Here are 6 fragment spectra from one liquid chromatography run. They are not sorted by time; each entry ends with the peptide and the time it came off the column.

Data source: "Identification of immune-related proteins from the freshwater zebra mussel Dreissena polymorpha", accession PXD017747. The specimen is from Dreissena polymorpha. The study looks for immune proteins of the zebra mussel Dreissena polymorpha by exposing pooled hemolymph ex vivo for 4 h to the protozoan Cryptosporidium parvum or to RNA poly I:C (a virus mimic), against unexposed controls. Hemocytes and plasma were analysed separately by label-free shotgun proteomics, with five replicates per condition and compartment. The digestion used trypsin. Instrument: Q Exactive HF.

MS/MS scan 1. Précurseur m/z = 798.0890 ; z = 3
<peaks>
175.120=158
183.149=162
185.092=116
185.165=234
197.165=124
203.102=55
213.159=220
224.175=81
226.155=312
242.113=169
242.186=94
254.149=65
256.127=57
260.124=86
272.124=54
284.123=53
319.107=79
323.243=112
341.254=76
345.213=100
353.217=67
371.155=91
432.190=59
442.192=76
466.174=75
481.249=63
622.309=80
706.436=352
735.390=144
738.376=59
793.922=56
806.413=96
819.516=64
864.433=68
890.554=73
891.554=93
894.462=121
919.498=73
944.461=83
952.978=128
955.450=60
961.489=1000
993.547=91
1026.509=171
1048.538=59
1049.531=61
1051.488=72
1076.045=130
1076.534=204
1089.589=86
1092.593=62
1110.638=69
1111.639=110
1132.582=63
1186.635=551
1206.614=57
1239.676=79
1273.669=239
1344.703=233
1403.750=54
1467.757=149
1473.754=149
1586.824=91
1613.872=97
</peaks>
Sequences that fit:
- KLVFSC(+57.02)ALEASPKPEINWFR [0.99]
Peaks accounted for:
175.120	y1
622.309	y4
864.433	y6
961.489	y7
481.249	y7^2
1089.589	y8
1186.635	y9
1273.669	y10
1344.703	y11
1473.754	y12
1586.824	y13
793.922	y13^2
952.978	y16^2
1026.509	y17^2
1076.045	y18^2
1132.582	y19^2
242.186	b2
341.254	b3
735.390	b6
806.413	b7
919.498	b8
1048.538	b9
1206.614	b11
944.461	y7-NH3
224.175	b2-H2O
323.243	b3-H2O
185.092	internal-SP
226.155	internal-PK
256.127	internal-ASP
319.107	internal-SC(+57.02)A
432.190	internal-SC(+57.02)AL
466.174	internal-FSC(+57.02)A
Probably co-isolated: VIISAPSADAPMFVVGVNEGKYK (3+, m/z 798.09): b2 213.159, y6 738.376, y8 894.462, y11 1239.676, y13 1467.757
Elution time: 74.4 minutes

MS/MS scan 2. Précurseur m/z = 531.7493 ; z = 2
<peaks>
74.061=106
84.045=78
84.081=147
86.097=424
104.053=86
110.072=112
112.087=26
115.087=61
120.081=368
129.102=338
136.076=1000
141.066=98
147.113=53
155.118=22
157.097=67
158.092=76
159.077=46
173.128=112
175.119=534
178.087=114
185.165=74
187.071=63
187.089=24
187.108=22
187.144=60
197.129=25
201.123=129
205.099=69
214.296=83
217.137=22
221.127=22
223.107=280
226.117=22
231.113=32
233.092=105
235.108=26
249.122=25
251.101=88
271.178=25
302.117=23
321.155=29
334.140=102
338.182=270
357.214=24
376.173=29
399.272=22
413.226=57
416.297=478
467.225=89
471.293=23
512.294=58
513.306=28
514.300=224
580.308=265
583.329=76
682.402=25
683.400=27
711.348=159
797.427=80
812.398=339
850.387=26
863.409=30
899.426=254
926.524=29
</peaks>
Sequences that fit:
- YSTMLEYR [0.99]
Peaks accounted for:
175.119	y1
338.182	y2
467.225	y3
580.308	y4
711.348	y5
812.398	y6
899.426	y7
251.101	b2
158.092	y1-NH3
321.155	y2-NH3
233.092	b2-H2O
334.140	b3-H2O
223.107	a2
74.061	Imm-T
84.045	Imm-E-H2O
86.097	Imm-L/I
104.053	Imm-M
112.087	Imm-R-NH3
136.076	Imm-Y
Elution time: 47.6 minutes

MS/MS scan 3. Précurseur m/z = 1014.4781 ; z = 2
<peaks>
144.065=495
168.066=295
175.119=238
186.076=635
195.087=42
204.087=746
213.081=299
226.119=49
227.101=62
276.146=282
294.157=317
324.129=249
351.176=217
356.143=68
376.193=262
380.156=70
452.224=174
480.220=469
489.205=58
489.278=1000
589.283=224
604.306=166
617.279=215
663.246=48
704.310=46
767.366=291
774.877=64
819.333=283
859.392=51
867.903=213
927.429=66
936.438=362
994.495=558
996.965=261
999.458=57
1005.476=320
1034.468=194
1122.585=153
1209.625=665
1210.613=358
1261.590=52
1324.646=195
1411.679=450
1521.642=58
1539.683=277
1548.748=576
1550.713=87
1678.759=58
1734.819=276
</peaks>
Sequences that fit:
- GVHGEHSDSKGGIYDISNR [0.99]
Peaks accounted for:
175.119	y1
376.193	y3
489.278	y4
604.306	y5
767.366	y6
994.495	y9
1122.585	y10
1209.625	y11
1324.646	y12
1411.679	y13
1548.748	y14
774.877	y14^2
1734.819	y16
867.903	y16^2
936.438	y17^2
294.157	b3
351.176	b4
480.220	b5
617.279	b6
704.310	b7
819.333	b8
1034.468	b10
1261.590	b13
1539.683	b15
927.429	b18^2
859.392	y16-NH3^2
276.146	b3-H2O
452.224	a5
589.283	a6
1005.476	parent-H2O^2
195.087	internal-HG
324.129	internal-HGE
Elution time: 24.0 minutes

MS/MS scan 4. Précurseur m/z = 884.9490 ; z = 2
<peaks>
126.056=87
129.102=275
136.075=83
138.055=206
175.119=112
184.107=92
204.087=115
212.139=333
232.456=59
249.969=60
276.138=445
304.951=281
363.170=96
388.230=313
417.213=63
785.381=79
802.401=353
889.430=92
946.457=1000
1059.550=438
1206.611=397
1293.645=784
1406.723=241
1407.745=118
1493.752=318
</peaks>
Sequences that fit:
- M(+15.99)KSISFIGSPTTDNVR [0.99]
Peaks accounted for:
175.119	y1
388.230	y3
802.401	y7
889.430	y8
946.457	y9
1059.550	y10
1206.611	y11
1293.645	y12
1406.723	y13
1493.752	y14
276.138	b2
363.170	b3
785.381	y7-NH3
212.139	b2-CH4SO
Elution time: 46.8 minutes

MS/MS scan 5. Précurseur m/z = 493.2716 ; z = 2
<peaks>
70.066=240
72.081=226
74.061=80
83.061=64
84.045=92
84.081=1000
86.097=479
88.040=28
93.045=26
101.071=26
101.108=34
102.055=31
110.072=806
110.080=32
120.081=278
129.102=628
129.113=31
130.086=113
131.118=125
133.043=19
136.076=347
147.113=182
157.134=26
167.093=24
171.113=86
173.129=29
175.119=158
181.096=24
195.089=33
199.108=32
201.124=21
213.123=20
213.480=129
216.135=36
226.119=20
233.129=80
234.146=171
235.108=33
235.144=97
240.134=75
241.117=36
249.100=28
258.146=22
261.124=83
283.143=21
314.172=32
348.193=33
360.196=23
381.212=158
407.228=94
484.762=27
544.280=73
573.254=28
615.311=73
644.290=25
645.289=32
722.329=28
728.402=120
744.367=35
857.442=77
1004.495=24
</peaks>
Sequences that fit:
- KELAYFSK [0.99]
Peaks accounted for:
147.113	y1
234.146	y2
381.212	y3
544.280	y4
615.311	y5
728.402	y6
857.442	y7
258.146	b2
129.102	y1-H2O
130.086	y1-NH3
216.135	y2-H2O
240.134	b2-H2O
241.117	b2-NH3
213.123	b4-NH3^2
101.108	a1
484.762	parent-NH3^2
314.172	internal-ELA
348.193	internal-LAY
84.045	Imm-E-H2O
84.081	Imm-K-NH3
86.097	Imm-L/I
102.055	Imm-E
120.081	Imm-F
136.076	Imm-Y
Elution time: 32.0 minutes

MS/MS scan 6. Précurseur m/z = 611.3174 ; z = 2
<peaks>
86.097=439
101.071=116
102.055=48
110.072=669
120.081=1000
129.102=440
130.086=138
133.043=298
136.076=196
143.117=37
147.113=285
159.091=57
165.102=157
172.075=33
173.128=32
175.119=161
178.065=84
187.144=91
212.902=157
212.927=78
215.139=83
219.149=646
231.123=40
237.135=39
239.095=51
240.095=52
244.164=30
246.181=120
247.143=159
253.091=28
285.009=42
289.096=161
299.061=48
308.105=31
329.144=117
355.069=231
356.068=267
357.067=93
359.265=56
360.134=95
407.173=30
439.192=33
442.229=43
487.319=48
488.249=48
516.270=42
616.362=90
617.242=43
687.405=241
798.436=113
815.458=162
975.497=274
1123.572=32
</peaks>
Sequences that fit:
- VFC(+57.02)QAEQIVK [0.99]
Peaks accounted for:
147.113	y1
246.181	y2
359.265	y3
487.319	y4
616.362	y5
687.405	y6
815.458	y7
975.497	y8
488.249	y8^2
247.143	b2
407.173	b3
129.102	y1-H2O
130.086	y1-NH3
798.436	y7-NH3
219.149	a2
289.096	internal-C(+57.02)Q
308.105	internal-FC(+57.02)
329.144	internal-QAE
360.134	internal-C(+57.02)QA
442.229	internal-AEQI
86.097	Imm-L/I
101.071	Imm-Q
102.055	Imm-E
120.081	Imm-F
133.043	Imm-C(cam)
Elution time: 45.9 minutes